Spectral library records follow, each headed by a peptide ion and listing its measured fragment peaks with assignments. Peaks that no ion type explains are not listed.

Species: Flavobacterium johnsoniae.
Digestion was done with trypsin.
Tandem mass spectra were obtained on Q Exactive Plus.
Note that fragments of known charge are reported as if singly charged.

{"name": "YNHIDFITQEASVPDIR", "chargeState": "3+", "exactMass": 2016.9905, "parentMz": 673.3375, "MZ": [886.458, 790.355, 757.420, 686.383, 599.354, 500.281, 415.173, 395.683, 288.202, 230.113, 212.102, 187.107], "h": [237, 361, 318, 682, 111, 457, 150, 68, 1000, 205, 102, 209], "annotation": ["y8+", "b6+", "y7+", "y6+", "y5+", "y4+", "b3+", "b6++", "y2+", "int TQ", "int TQ-H2O", "int SV"]}
Assignment confidence: firm